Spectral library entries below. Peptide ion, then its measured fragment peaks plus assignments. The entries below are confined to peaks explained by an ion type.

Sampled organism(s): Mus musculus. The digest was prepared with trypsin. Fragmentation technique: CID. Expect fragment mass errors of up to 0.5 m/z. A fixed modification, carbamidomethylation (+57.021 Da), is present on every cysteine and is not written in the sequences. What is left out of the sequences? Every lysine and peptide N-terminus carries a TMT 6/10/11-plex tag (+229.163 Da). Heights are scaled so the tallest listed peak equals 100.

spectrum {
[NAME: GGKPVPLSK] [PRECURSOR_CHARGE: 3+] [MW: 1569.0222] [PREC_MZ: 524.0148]
337.31 8 (y4^2)
351.28 10 (b3^2)
376.21 9 (y1)
435.34 34 (y6^2)
449.32 100 (b5^2)
463.24 9 (y2)
497.91 9 (b6^2)
554.34 10 (b7^2)
576.38 4 (y3)
597.94 3 (b8^2)
642.67 3 (y8^2)
673.28 52 (y4 or a3)
869.43 6 (y6)
}
Confidence: 99%

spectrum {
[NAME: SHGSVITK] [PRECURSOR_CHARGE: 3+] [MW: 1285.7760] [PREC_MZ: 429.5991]
290.73 10 (b4-18^2)
299.94 18 (b4^2)
349.47 76 (b5^2)
376.39 32 (y1)
377.51 6 (y1 13C)
406.05 76 (b6^2)
423.93 100 (precursor-18^3)
454.36 4 (b2)
456.55 20 (b7^2)
477.34 73 (y2)
478.42 20 (y2 13C)
483.33 2 (a3)
572.38 11 (y3-18)
590.37 31 (y3)
591.41 8 (y3 13C)
598.28 5 (b4)
689.42 2 (y4)
697.27 9 (b5)
698.28 4 (b5 13C)
}
Confidence: 99%

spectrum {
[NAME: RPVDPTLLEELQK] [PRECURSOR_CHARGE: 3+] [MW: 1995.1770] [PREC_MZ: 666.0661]
349.41 100 (b4^2)
376.26 29 (y1)
377.12 8 (y1 13C)
487.21 9 (y2-17)
504.61 50 (b7^2 or y2)
561.52 29 (b8^2)
617.40 19 (y3)
626.04 36 (b9^2)
650.89 10 (y9^2)
659.97 64 (precursor-18^3)
690.61 62 (b10^2)
697.30 7 (b4)
747.06 85 (b11^2)
811.34 33 (b12^2)
875.25 9 (y5)
876.34 6 (y5 13C)
}
Confidence: 98%

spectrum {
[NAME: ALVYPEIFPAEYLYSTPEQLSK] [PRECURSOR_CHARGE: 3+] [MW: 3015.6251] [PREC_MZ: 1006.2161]
376.17 7 (y1)
463.13 12 (y2)
513.27 5 (b3)
576.21 4 (y3)
641.19 6 (y9^2)
676.18 8 (b4)
677.15 3 (b4 13C)
730.35 17 (b11^2)
812.04 62 (b12^2)
843.97 3 (y12^2)
868.60 92 (b13^2)
930.39 96 (y6)
931.38 29 (y6 13C)
950.19 100 (b14^2)
984.58 14 (b15-18^2)
1015.31 14 (b7)
1016.28 5 (b7 13C)
1031.32 19 (y7)
1032.33 9 (y7 13C)
1034.92 38 (b16-18^2)
1083.28 13 (b17-18^2)
1118.39 14 (y8)
1162.47 19 (b8)
1163.47 12 (b8 13C)
1278.09 23 (b20^2)
1281.44 8 (y9)
1282.47 8 (y9 13C)
}
Confidence: 99%